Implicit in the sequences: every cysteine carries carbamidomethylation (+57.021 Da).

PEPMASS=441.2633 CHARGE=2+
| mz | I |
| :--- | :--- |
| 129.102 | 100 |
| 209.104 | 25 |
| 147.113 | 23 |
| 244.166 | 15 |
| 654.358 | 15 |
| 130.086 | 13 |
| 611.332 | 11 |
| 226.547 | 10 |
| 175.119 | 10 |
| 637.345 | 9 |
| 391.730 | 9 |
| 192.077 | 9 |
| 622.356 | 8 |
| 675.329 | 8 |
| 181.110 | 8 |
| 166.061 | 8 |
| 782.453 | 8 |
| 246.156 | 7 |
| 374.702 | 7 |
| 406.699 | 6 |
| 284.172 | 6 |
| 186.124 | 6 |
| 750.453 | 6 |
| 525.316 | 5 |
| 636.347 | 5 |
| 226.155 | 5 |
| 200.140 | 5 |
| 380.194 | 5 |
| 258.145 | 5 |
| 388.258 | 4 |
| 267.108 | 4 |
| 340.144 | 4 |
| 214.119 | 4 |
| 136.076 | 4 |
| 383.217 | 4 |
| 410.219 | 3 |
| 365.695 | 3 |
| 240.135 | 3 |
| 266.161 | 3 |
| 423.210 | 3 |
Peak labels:
- 129.10: y1-H2O
- 130.09: y1-NH3
- 147.11: y1
- 258.15: y2-NH3
- 380.19: int EHL
- 383.22: y6-NH3++
- 388.26: y3
- 391.73: y6++
- 525.32: y4
- 636.35: y5-H2O
- 654.36: y5
- 782.45: y6
Plausible peptides: {"VKEHLQK": "very strong"}
Chemical formula: C39H68N12O11
Calculated mass: 880.5131 Da
Precursor mass error: -1.1 ppm
Bonds covered: 5 of 6
Observed mass: 880.512 Da

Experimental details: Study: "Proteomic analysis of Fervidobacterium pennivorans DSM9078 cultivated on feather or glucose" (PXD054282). Species: Fervidobacterium pennivorans DSM 9078. Recorded for this sample: strain: DSM 9078; genome: CP003260. Digest: trypsin. The instrument was Orbitrap Exploris 480.